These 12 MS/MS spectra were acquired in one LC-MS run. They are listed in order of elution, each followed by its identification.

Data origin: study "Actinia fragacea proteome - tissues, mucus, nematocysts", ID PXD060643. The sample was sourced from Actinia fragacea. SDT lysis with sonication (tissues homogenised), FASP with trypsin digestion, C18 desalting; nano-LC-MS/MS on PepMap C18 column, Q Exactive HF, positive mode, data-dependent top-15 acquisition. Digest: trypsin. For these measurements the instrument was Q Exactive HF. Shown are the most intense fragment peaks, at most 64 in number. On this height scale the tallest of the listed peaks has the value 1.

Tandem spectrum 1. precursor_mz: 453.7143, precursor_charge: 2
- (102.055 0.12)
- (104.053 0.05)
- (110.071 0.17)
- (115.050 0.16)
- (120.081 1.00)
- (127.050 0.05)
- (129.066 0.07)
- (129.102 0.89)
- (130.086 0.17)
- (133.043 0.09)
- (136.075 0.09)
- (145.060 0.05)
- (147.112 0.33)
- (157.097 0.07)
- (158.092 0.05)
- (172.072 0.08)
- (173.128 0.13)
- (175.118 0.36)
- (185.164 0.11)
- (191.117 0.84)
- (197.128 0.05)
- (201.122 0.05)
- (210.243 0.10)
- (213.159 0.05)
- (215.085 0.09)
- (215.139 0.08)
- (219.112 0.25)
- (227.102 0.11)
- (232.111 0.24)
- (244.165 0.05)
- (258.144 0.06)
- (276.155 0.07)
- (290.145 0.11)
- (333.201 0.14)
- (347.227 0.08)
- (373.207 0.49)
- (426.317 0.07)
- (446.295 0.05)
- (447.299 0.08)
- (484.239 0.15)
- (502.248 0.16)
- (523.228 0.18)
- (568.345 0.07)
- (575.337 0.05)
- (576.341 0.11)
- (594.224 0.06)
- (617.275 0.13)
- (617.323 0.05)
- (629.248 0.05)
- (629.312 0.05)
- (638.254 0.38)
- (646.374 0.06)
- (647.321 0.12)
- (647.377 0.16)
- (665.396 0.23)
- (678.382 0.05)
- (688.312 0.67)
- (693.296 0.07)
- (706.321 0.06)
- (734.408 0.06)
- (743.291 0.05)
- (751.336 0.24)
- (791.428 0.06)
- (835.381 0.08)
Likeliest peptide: AFADEPEK 99%
Elemental formula: C40H59N9O15
Precursor mass error: +1.1 ppm
Intensity explained: 53%
Measured neutral mass: 905.414 Da
Ion assignments: Imm-F (120.08) | y1-H2O (129.10) | a2 (191.12) | y6 (688.31) | y3 (373.21) | y1 (147.11) | b2 (219.11) | y1-NH3 (130.09) | y4 (502.25) | y4-H2O (484.24) | y5 (617.28) | Imm-E (102.06) | internal EP (227.10) | y7 (835.38) | y2 (276.16) | y2-H2O (258.14)
Looks chimeric with: GGGSAEVSLK [z=2] - b2 (115.05) | b3 (172.07) | y3 (347.23) | y4 (446.30) | y5 (575.34) | y6 (646.37)

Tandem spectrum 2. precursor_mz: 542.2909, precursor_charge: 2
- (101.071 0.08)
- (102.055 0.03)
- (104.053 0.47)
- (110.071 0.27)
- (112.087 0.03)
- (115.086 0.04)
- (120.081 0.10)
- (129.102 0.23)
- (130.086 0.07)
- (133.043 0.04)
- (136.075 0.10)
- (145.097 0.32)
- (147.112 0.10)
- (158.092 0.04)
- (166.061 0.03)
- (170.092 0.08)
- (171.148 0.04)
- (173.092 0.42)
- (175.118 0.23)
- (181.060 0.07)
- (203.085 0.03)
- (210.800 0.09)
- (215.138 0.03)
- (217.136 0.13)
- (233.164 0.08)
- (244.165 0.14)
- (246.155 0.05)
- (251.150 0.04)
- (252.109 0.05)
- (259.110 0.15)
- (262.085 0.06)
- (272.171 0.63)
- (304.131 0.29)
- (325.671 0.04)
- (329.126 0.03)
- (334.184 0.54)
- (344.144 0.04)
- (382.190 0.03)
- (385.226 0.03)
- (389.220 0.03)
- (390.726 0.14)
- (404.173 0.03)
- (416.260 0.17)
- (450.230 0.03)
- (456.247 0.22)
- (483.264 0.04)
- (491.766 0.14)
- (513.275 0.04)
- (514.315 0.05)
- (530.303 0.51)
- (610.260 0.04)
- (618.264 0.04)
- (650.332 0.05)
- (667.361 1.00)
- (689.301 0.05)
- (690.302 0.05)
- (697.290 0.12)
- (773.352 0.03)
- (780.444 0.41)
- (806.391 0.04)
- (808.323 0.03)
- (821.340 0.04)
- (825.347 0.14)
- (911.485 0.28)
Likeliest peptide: TAMIHNGLAR 99%
Elemental formula: C45H78N16O13S
Precursor mass error: +1.6 ppm
Intensity explained: 65%
Measured neutral mass: 1082.567 Da
Ion assignments: y6 (667.36) | y6^2 (334.18) | y5 (530.30) | Imm-M (104.05) | b2 (173.09) | y7 (780.44) | a2 (145.10) | b3 (304.13) | y8 (911.49) | Imm-H (110.07) | y1 (175.12) | y8^2 (456.25) | y4 (416.26) | y7^2 (390.73) | y9^2 (491.77) | internal HN (252.11) | y2 (246.16) | y6-NH3 (650.33) | y6-NH3^2 (325.67) | y5-NH3 (513.28) | y1-NH3 (158.09) | internal IH (251.15) | internal AM (203.09) | Imm-R-NH3 (112.09) | internal MIH (382.19)

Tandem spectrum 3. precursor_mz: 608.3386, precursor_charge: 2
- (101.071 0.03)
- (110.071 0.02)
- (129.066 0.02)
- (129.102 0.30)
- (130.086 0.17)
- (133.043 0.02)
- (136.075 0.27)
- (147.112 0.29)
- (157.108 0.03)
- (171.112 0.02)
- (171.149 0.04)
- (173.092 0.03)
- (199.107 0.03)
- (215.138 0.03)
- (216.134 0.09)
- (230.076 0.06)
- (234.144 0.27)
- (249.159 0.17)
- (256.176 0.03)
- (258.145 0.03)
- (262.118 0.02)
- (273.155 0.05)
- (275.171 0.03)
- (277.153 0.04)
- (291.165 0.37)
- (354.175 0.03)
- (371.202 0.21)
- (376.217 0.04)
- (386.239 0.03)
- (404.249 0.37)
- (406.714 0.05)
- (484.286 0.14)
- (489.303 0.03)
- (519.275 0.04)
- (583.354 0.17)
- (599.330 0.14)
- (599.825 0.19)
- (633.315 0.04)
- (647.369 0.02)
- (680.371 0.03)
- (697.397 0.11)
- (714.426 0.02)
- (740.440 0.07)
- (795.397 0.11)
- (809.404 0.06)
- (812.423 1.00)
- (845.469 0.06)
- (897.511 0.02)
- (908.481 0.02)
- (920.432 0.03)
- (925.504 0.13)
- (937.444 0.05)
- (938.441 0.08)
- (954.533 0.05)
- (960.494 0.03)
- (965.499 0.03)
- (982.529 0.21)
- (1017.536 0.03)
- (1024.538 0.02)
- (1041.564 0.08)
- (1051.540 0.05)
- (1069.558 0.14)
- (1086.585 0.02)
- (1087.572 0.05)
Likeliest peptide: RVDLVNDLGSK 99%
Elemental formula: C51H90N16O18
Precursor mass error: +0.6 ppm
Intensity explained: 80%
Measured neutral mass: 1214.663 Da
Ion assignments: b7 (812.42) | y4 (404.25) | y3 (291.17) | y1-H2O (129.10) | y1 (147.11) | y2 (234.14) | b9 (982.53) | b3 (371.20) | prec-NH3^2 (599.83) | b5 (583.35) | y1-NH3 (130.09) | b4 (484.29) | prec-H2O^2 (599.33) | b10 (1069.56) | b8 (925.50) | b6 (697.40) | b7-NH3 (795.40) | y2-H2O (216.13) | a10 (1041.56) | y8 (845.47) | internal ND (230.08) | b7^2 (406.71) | a9 (954.53) | y3-H2O (273.16) | b10-H2O (1051.54) | y5 (519.28) | y6 (633.32) | y4-H2O (386.24) | b2 (256.18) | b9-NH3 (965.50) | b3-NH3 (354.18) | y9 (960.49) | internal LGS (258.15) | b6-NH3 (680.37) | internal LG (171.11) | b8-NH3 (908.48) | a8 (897.51)

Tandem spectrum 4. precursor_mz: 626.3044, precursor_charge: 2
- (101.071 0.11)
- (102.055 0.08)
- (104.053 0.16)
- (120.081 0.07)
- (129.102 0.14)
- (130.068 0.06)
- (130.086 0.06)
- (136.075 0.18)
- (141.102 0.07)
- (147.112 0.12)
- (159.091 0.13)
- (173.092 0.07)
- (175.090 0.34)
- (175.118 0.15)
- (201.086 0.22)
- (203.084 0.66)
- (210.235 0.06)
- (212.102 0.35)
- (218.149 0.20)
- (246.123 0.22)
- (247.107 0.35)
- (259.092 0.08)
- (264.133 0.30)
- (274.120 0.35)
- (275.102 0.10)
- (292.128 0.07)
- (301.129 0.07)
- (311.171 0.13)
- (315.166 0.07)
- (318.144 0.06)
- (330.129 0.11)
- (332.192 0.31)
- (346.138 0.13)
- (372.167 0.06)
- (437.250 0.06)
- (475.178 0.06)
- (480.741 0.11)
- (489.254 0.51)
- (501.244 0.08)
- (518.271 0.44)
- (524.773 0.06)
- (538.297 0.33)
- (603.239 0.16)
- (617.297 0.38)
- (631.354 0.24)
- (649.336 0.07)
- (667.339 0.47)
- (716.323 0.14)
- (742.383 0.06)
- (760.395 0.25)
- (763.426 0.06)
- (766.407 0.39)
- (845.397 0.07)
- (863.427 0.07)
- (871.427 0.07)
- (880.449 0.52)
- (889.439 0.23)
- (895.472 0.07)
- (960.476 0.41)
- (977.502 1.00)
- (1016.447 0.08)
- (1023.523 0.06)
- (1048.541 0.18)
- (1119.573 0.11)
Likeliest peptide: QYAEEIWNAK 99%
Elemental formula: C57H82N14O18
Precursor mass error: +0.9 ppm
Intensity explained: 42%
Measured neutral mass: 1250.594 Da
Ion assignments: y4 (518.27) | y8 (960.48) | prec-H2O^2 (617.30) | b2-H2O (274.12) | y3 (332.19) | a2 (264.13) | y6 (760.40) | y5 (631.35) | y7 (889.44) | y2 (218.15) | Imm-Y (136.08) | b5-H2O (603.24) | y1-H2O (129.10) | b6-H2O (716.32) | Imm-W (159.09) | b3-NH3 (346.14) | y1 (147.11) | a1 (101.07) | internal AEE (330.13) | y8^2 (480.74) | b2-NH3 (275.10) | b8-H2O (1016.45) | Imm-E (102.06) | y4-NH3 (501.24) | y7-H2O (871.43) | y3-NH3 (315.17) | b2 (292.13) | b4-NH3 (475.18) | y1-NH3 (130.09) | internal WNA (372.17) | y6-H2O (742.38)

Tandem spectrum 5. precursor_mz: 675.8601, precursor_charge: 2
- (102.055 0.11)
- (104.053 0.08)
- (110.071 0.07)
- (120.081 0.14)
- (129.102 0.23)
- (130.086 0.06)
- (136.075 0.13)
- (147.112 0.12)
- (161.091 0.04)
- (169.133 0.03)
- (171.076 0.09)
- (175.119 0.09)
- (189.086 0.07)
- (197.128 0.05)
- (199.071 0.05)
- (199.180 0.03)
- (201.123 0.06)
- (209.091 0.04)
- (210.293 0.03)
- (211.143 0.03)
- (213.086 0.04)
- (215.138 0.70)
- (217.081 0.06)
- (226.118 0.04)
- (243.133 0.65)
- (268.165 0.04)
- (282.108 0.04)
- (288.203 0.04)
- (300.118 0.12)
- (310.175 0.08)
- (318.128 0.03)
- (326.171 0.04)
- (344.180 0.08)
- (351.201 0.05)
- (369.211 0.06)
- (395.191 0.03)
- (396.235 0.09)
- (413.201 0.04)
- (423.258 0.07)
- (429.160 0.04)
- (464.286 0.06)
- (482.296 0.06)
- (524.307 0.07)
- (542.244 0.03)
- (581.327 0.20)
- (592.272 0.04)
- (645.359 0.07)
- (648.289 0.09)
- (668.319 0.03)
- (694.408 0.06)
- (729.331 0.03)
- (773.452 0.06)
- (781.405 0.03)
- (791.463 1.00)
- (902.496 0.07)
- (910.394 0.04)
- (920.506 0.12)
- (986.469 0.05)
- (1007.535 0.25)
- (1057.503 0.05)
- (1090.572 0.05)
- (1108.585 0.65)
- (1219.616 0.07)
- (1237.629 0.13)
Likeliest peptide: IETSEPLGTLYK 99%
Elemental formula: C61H99N13O21
Precursor mass error: -1.6 ppm
Intensity explained: 82%
Measured neutral mass: 1349.706 Da
Ion assignments: y7 (791.46) | a2 (215.14) | b2 (243.13) | y10 (1108.59) | y9 (1007.54) | y1-H2O (129.10) | y5 (581.33) | Imm-Y (136.08) | y11 (1237.63) | internal ETS-H2O (300.12) | y8 (920.51) | y1 (147.11) | Imm-E (102.06) | y7^2 (396.24) | internal TS-H2O (171.08) | b3 (344.18) | y2 (310.18) | y11-H2O (1219.62) | y8-H2O (902.50) | y3 (423.26) | internal TS (189.09) | internal PLGTLY (645.36) | y4 (524.31) | internal SE (217.08) | y1-NH3 (130.09) | y7-H2O (773.45) | internal PLGTL (482.30) | y6 (694.41) | internal PLGT (369.21) | y10-H2O (1090.57) | internal SE-H2O (199.07) | b4-H2O (413.20) | internal PLG (268.17) | internal TS-CO (161.09) | b3-H2O (326.17) | internal ETS (318.13) | b5-H2O (542.24) | internal PL (211.14)

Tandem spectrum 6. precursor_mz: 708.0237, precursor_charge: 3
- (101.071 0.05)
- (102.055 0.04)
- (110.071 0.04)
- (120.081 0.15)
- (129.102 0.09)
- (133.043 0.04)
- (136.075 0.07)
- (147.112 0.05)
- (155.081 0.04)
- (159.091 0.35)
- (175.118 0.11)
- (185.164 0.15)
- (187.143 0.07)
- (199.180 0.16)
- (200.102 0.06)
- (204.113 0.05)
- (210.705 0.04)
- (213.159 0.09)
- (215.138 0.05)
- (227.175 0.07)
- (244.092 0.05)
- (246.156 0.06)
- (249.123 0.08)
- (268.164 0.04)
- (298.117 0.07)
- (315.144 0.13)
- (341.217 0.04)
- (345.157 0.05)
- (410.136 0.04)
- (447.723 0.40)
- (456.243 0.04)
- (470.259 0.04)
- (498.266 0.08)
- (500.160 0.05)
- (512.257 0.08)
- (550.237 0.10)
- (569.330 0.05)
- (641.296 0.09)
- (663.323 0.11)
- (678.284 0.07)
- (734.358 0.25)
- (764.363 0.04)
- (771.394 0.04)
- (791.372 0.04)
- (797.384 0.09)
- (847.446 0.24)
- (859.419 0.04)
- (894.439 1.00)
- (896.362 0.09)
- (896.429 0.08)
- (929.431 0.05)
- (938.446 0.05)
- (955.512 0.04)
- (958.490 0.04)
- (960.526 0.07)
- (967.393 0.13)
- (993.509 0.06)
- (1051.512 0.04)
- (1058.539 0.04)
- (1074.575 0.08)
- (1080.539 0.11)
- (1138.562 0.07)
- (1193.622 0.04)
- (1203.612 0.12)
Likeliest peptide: ILWQGSEDLSVPGVEHEAR 99%
Elemental formula: C93H144N26O31
Precursor mass error: +0.1 ppm
Intensity explained: 48%
Measured neutral mass: 2121.049 Da
Ion assignments: y8 (894.44) | y8^2 (447.72) | Imm-W (159.09) | a2 (199.18) | internal WQ (315.14) | y10 (1080.54) | y1 (175.12) | y7 (797.38) | y5 (641.30) | y4 (512.26) | b2 (227.18) | y9 (993.51) | y2 (246.16) | Imm-Q (101.07) | b8 (929.43) | Imm-H (110.07) | y15^2 (791.37) | internal PG (155.08) | Imm-E (102.06) | y11 (1193.62)

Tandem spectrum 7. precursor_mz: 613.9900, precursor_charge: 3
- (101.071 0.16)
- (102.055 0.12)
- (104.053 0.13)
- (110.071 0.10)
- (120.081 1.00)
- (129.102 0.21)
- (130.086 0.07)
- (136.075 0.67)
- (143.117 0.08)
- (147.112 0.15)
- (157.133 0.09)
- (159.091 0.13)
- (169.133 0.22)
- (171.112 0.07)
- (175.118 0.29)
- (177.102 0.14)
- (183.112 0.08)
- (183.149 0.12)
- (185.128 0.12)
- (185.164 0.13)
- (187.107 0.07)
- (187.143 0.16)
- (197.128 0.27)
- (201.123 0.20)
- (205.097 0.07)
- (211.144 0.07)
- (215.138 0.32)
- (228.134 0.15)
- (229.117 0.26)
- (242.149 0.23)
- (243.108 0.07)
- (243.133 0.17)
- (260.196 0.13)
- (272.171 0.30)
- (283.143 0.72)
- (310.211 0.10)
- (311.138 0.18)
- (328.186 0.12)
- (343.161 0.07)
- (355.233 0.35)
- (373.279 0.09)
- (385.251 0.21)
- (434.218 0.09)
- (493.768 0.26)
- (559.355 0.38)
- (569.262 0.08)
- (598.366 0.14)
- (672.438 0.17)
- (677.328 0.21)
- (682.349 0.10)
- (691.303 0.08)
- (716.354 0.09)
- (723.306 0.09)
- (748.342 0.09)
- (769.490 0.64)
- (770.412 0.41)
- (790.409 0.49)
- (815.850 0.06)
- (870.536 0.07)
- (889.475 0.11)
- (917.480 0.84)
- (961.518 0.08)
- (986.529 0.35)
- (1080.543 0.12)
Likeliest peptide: LDVQDNNGNTPLSLAIR 90%
Elemental formula: C77H130N24O28
Precursor mass error: -0.3 ppm
Intensity explained: 19%
Measured neutral mass: 1838.948 Da
Ion assignments: y7 (769.49) | y5 (559.36) | y1 (175.12) | b2 (229.12) | y7^2 (385.25) | a2 (201.12) | y6 (672.44) | Imm-Q (101.07) | b3 (328.19) | y8 (870.54)

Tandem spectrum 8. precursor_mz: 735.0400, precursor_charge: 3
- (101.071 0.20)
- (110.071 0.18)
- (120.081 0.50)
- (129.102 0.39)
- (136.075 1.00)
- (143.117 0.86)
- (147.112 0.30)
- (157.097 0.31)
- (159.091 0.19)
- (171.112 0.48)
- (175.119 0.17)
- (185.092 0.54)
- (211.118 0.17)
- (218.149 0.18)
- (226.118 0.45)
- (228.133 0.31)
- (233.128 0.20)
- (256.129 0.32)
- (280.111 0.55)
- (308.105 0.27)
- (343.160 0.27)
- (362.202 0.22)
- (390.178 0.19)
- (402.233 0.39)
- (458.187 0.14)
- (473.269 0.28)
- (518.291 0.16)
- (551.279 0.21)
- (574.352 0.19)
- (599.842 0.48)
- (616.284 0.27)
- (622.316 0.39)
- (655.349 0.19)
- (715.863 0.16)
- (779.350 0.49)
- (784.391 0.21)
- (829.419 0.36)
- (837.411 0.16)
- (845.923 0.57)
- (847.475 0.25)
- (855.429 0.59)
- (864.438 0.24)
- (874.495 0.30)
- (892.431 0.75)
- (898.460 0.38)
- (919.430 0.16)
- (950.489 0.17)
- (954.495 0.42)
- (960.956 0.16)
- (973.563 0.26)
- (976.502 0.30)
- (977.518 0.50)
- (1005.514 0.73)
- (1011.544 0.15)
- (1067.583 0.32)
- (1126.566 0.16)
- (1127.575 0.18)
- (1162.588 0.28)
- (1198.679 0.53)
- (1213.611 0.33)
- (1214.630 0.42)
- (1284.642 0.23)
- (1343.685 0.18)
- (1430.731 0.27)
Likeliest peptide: GIINDPYSEFLVAEHGSVQK 98%
Elemental formula: C99H151N25O32
Precursor mass error: +1.1 ppm
Intensity explained: 34%
Measured neutral mass: 2202.098 Da
Ion assignments: Imm-Y (136.08) | a2 (143.12) | y8 (855.43) | y15^2 (845.92) | Imm-F (120.08) | b2 (171.11) | y9 (954.50) | y1-H2O (129.10) | y10 (1067.58) | y1 (147.11) | y13 (1430.73) | y7 (784.39) | Imm-Q (101.07) | y6 (655.35) | y12 (1343.69) | Imm-H (110.07) | y13^2 (715.86) | y5 (518.29) | y8-H2O (837.41)
Looks chimeric with: SPASDLYIAFGEAK [z=2] - b2 (185.09) | y2 (218.15) | b3 (256.13) | b4 (343.16) | b5 (458.19) | y5 (551.28) | y6 (622.32) | y8 (898.46) | y9 (1011.54) | y10 (1126.57) | y11 (1213.61) | y12 (1284.64)

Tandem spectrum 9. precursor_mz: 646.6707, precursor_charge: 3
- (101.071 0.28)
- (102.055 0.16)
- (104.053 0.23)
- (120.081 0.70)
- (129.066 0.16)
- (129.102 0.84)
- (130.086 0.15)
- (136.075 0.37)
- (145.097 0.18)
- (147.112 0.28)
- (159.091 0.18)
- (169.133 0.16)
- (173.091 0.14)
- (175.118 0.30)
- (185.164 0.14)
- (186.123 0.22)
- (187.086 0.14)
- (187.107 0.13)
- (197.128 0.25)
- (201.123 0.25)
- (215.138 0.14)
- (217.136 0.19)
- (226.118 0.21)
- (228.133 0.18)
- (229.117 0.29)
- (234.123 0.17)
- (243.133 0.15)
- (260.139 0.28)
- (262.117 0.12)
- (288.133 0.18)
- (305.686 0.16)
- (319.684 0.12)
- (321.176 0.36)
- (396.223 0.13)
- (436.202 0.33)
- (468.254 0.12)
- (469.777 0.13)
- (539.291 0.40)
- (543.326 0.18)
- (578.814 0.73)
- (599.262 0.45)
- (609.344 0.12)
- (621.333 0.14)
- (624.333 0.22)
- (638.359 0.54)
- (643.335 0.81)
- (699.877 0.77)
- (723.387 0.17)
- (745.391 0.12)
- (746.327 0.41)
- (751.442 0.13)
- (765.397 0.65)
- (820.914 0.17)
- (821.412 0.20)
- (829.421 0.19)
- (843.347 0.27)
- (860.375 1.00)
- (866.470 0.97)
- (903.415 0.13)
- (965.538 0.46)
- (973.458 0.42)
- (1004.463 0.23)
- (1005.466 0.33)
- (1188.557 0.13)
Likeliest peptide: KNPQAVLDVLNFYDSSK 99%
Elemental formula: C87H136N22O28
Precursor mass error: +0.4 ppm
Intensity explained: 55%
Measured neutral mass: 1936.990 Da
Ion assignments: y7 (860.38) | b8 (866.47) | y1-H2O (129.10) | Imm-F (120.08) | b6 (638.36) | b9 (965.54) | y5 (599.26) | y8 (973.46) | y6 (746.33) | b5 (539.29) | Imm-Y (136.08) | y3 (321.18) | y4 (436.20) | internal LD (229.12) | y1 (147.11) | Imm-Q (101.07) | y7-NH3 (843.35) | internal LD-CO (201.12) | internal PQAVLD (624.33) | b2-NH3 (226.12) | internal LN (228.13) | internal NF-CO (234.12) | y1-NH3 (130.09) | b6-NH3 (621.33) | internal PQAV (396.22) | b7 (751.44) | b6^2 (319.68) | internal NF (262.12) | b4 (468.25)

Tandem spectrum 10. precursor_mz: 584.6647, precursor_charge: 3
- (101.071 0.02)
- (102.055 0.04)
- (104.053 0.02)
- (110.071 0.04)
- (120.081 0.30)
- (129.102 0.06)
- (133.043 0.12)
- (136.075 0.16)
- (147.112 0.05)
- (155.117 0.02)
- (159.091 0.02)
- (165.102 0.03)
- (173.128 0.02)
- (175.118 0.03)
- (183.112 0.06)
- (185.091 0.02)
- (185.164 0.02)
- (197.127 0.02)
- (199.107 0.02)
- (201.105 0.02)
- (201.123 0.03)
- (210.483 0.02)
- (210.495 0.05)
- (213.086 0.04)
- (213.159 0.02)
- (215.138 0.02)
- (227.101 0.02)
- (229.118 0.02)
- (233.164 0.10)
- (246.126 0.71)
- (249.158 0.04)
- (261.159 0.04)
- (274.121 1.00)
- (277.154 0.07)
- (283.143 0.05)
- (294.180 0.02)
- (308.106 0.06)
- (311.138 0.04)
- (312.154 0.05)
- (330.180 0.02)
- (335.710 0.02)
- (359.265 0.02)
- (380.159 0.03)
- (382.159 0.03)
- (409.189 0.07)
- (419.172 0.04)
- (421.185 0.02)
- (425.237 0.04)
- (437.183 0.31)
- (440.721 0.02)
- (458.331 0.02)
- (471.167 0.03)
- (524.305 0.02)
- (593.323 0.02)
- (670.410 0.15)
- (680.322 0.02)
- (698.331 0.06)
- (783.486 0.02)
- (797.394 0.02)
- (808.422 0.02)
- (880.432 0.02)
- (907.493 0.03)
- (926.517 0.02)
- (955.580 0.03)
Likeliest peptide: TPEEQIVTALPDVLVK 90%
Elemental formula: C79H134N18O26
Precursor mass error: +0.3 ppm
Intensity explained: 12%
Measured neutral mass: 1750.972 Da
Ion assignments: y6 (670.41) | b6 (698.33) | y1-H2O (129.10) | y1 (147.11) | Imm-E (102.06) | y9 (955.58) | b8-H2O (880.43) | y4 (458.33) | b6-H2O (680.32) | y6^2 (335.71) | y7 (783.49) | b7 (797.39) | Imm-Q (101.07) | b2 (199.11) | y3 (359.27)

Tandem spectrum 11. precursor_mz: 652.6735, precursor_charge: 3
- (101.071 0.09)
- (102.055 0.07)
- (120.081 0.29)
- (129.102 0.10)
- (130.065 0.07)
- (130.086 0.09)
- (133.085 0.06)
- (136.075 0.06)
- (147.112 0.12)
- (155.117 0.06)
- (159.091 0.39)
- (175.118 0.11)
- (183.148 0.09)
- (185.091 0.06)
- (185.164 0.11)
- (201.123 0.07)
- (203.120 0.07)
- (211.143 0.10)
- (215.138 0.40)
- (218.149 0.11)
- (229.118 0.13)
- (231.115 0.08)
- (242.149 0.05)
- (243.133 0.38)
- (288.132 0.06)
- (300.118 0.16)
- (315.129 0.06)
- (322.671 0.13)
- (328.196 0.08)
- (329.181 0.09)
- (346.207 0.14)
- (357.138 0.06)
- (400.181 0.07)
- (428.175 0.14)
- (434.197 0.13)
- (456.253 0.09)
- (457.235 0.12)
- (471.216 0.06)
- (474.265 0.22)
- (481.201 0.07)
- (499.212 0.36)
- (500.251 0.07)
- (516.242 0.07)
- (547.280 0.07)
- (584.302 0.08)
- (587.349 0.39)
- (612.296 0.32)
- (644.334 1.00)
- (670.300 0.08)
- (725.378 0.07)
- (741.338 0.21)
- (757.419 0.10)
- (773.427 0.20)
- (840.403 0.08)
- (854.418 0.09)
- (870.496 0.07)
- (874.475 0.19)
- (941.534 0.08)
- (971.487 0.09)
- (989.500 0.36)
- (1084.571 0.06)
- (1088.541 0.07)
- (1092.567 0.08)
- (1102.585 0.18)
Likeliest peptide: LEPSDGAAILDTWLQQAK 99%
Elemental formula: C87H138N22O29
Precursor mass error: -0.7 ppm
Intensity explained: 60%
Measured neutral mass: 1954.999 Da
Ion assignments: a2 (215.14) | y5 (587.35) | Imm-W (159.09) | b2 (243.13) | y8 (989.50) | internal PSDGAA (499.21) | y4 (474.27) | b8 (741.34) | y6 (773.43) | y7 (874.48) | y9 (1102.59) | internal PSD (300.12) | y3 (346.21) | internal PSDGA (428.18) | internal LD (229.12) | y1 (147.11) | y4-NH3 (457.24) | y2 (218.15) | y1-H2O (129.10) | Imm-Q (101.07) | b9 (854.42) | y3-NH3 (329.18) | y8-H2O (971.49) | y4-H2O (456.25) | y1-NH3 (130.09) | b7 (670.30) | y3-H2O (328.20) | y2-NH3 (201.12) | internal LDTW (516.24) | Imm-E (102.06) | internal PS (185.09) | internal PSDG (357.14) | internal DGAA (315.13) | y9-H2O (1084.57) | internal TW (288.13) | internal LQ (242.15)

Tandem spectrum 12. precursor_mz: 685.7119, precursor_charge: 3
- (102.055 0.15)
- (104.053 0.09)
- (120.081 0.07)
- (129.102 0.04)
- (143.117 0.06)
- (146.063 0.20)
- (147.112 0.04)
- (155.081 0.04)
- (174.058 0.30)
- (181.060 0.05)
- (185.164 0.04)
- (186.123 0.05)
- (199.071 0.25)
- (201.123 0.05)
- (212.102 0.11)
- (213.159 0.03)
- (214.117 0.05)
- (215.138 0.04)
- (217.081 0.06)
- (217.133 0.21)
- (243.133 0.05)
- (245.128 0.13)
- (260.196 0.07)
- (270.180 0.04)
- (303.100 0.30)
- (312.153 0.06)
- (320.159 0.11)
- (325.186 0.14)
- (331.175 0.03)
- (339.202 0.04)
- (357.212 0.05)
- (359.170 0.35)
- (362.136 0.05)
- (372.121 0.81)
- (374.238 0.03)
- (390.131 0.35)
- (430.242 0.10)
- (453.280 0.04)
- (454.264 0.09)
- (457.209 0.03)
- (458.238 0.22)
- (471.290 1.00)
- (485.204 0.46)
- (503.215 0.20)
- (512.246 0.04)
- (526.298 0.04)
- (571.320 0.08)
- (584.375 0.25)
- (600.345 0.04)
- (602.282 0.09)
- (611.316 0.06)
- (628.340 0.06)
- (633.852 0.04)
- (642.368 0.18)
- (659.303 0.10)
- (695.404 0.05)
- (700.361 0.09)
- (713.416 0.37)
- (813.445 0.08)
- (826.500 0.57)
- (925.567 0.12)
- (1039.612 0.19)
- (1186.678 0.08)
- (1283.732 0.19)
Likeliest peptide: [+42.0106]-MESLVGLPFNVLEIPNLK 99%
Elemental formula: C95H155N21O27S
Precursor mass error: +0.8 ppm
Intensity explained: 91%
Measured neutral mass: 2054.114 Da
Ion assignments: y4 (471.29) | b3-H2O (372.12) | y7 (826.50) | b4-H2O (485.20) | y6 (713.42) | internal PFN (359.17) | b3 (390.13) | b2 (303.10) | b1 (174.06) | internal ES-H2O (199.07) | y5 (584.38) | internal PFNV (458.24) | internal PF-CO (217.13) | a1 (146.06) | b4 (503.22) | y9 (1039.61) | y11 (1283.73) | y11^2 (642.37) | Imm-E (102.06) | internal IPN (325.19) | internal PF (245.13) | y8 (925.57) | internal PN (212.10) | b6 (659.30) | b5 (602.28) | Imm-M (104.05) | y4-NH3 (454.26) | internal PFNVLE (700.36) | y10 (1186.68) | internal PFNVL (571.32) | y2 (260.20) | Imm-F (120.08) | internal ES (217.08) | internal SL (201.12) | internal NV-CO (186.12) | a3 (362.14) | y6^2 (357.21) | y6-H2O (695.40) | internal LE (243.13) | internal NV (214.12) | y11-NH3^2 (633.85) | y1-H2O (129.10) | y1 (147.11) | internal LV-CO (185.16) | internal LE-CO (215.14) | internal LVG (270.18) | y4-H2O (453.28) | y3 (374.24) | internal LV (213.16)